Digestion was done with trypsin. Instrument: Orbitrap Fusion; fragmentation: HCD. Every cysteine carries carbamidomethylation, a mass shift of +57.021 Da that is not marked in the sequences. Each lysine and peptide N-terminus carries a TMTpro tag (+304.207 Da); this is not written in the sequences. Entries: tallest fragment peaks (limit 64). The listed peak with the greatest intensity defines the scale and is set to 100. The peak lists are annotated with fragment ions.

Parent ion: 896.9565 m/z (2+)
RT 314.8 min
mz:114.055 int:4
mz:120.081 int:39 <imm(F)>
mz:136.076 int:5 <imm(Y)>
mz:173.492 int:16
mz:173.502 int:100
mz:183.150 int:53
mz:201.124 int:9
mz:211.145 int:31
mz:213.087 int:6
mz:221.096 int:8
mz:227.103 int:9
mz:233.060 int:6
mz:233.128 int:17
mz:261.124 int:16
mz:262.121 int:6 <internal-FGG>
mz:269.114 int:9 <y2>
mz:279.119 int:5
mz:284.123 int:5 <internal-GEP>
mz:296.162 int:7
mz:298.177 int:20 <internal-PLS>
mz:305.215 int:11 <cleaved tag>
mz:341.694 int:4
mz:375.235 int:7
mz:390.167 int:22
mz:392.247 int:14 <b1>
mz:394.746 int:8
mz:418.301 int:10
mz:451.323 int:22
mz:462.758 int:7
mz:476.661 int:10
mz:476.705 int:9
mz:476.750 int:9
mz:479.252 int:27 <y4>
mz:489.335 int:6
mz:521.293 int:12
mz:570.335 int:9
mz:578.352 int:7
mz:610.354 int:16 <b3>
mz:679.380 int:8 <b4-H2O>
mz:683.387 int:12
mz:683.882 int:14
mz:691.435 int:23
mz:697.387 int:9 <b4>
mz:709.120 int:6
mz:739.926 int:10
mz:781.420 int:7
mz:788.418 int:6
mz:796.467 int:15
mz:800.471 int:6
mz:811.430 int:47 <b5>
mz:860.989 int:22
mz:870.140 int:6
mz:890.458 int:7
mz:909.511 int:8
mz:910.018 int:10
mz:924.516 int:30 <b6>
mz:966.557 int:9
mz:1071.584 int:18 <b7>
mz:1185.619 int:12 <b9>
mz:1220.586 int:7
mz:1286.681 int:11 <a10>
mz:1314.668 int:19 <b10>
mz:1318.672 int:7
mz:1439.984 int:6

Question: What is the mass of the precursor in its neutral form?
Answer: 1791.898 Da, i.e. (m/z − 1.00728) × 2.

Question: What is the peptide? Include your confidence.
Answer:
* SAFSNLFGGEPLSY [99%]